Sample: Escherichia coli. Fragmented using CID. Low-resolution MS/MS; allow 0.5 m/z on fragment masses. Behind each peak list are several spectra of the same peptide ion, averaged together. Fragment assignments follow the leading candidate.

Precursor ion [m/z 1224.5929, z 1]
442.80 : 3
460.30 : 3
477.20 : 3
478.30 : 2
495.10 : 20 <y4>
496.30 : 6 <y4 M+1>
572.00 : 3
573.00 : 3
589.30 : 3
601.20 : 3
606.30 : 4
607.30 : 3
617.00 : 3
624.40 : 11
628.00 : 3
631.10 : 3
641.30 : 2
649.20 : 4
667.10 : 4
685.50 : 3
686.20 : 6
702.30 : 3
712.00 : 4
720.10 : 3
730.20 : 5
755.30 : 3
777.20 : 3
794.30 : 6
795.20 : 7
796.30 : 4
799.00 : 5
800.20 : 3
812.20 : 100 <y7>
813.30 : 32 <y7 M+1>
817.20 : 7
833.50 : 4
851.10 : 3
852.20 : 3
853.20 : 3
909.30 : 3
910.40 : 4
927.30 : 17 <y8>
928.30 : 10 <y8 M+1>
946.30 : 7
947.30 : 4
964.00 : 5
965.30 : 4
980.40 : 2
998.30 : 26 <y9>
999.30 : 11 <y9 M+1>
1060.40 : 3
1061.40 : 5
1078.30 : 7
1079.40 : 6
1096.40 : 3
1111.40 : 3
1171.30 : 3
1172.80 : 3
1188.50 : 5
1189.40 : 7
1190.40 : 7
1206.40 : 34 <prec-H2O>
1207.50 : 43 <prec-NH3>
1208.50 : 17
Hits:
#1 LLADGMESFNK | confident, 99%
PTMs: none
Elemental formula: C53H85N13O18S
Explained intensity: 56%
Residues the ladder does not order: G5-E7, S8-K11